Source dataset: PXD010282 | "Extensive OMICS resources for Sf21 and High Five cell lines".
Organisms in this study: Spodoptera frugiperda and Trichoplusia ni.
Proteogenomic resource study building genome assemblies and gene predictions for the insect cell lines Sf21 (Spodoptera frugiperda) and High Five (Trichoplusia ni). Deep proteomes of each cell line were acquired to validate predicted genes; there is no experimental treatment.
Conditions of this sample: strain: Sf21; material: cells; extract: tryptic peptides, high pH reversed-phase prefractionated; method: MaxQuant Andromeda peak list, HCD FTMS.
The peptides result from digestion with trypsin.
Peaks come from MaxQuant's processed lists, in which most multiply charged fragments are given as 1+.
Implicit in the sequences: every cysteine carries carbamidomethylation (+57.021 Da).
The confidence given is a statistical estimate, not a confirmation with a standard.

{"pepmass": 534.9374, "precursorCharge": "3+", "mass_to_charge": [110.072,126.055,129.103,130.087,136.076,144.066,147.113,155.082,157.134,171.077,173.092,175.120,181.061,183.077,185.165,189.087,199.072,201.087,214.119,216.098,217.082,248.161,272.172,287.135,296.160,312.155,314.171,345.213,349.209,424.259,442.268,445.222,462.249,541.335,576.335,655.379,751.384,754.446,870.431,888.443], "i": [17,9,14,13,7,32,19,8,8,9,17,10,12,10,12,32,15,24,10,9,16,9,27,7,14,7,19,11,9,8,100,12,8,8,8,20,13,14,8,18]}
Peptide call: DTLANTVHSTVDTTK, probability 90%
PTMs: none; Theoretical neutral mass: 1601.7897 Da; Share of listed intensity explained: 32%; Cleavages seen: 6 of 14; Measured neutral mass: 1601.790 Da; Stretches of unproven order: D1-T2, L3-V7, S9-D12
Peak identities: H immonium (110.072); y1-H2O (129.103); y1-NH3 (130.087); y1 (147.113); a2 (189.087); b2-H2O (199.072); b2 (217.082); y2 (248.161); internal ANT (287.135); b3-H2O (312.155); y3 (349.209); y7 (751.384); y8-H2O (870.431); y8 (888.443)